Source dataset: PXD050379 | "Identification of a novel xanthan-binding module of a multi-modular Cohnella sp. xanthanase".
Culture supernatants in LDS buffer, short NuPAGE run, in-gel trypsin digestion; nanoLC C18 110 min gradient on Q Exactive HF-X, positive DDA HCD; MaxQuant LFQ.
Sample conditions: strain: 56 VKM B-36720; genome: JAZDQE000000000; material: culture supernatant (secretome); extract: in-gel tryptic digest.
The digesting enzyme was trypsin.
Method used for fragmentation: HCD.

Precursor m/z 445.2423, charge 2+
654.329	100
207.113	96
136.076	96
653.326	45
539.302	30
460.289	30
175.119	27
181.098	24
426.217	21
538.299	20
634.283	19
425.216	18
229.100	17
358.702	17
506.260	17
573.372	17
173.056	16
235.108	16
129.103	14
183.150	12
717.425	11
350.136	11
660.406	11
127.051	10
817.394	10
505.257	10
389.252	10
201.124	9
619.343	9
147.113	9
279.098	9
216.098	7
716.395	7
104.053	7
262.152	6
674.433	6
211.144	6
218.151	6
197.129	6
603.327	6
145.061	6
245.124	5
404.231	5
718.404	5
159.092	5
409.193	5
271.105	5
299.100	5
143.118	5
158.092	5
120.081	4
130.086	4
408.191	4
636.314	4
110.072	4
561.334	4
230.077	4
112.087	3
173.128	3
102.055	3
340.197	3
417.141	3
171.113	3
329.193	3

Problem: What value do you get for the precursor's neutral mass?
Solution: Using (m/z − 1.00728) × 2, the mass is 888.470 Da.

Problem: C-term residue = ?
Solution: R (arginine).

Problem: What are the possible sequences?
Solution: GN[Deamidated]GSLATIR (prob. 0.98)

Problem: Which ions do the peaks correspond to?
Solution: 112.087 = immonium R-NH3 | 145.061 = a2 | 158.092 = y1-NH3 | 173.056 = b2 | 175.119 = y1 | 230.077 = b3 | 299.100 = b4-H2O | 389.252 = y3 | 460.289 = y4 | 573.372 = y5 | 660.406 = y6 | 717.425 = y7

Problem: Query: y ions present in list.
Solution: y1, y3, y4, y5, y6 and y7.

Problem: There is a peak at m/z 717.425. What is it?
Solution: What appears at m/z 717.425 is y7, namely the last 7 residues (GSLATIR), charge 1+.

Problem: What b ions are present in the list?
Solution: b2 and b3.